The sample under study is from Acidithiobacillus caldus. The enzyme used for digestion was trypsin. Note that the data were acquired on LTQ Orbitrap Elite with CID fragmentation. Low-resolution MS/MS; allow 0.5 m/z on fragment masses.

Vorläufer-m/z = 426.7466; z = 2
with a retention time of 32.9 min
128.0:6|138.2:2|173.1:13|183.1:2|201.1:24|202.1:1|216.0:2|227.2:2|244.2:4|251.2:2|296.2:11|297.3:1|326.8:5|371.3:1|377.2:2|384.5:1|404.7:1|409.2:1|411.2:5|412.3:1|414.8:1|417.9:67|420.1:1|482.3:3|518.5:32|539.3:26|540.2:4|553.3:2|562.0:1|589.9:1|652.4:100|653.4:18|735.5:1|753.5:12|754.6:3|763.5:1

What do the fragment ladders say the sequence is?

The precursor has m/z 426.7466 and charge 2+, which gives a neutral mass of 851.479 Da.

y series, reading in from the C-terminus, initial value water plus a proton (19.018):
y 411.2: +392.2 = a stretch of undetermined residues
y 482.3: +71.1 = A
y 539.3: +57.0 = G
y 652.4: +113.1 = L/I
y 753.5: +101.1 = T
Beyond the last y ion, up to the whole peptide (MH+): 99.0 = V

The b ions, taken from the N-terminus, build up from a proton (1.007):
b2 201.1: +200.1 = tentatively A + E, or C + P, or L/I + S, or T + V, order unknown
b4 371.3: +170.2 = tentatively A + V, or G + L/I, order unknown

Partial sequence: VTLGA[392.2]. L is written for L/I.

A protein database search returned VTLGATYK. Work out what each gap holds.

392.2 = TYK (calculated 392.206)
The whole peptide comes to 851.475 Da, against 851.479 measured.

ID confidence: firm
Fragment matches: 411.2 [y3], 482.3 [y4], 539.3 [y5], 652.4 [y6], 326.8 [y6^2], 753.5 [y7], 377.2 [y7^2], 201.1 [b2], 371.3 [b4], 183.1 [b2-H2O], 296.2 [b3-H2O], 173.1 [a2], 417.9 [precursor-H2O^2], 412.3 [y3+i], 540.2 [y5+i], 653.4 [y6+i], 754.6 [y7+i]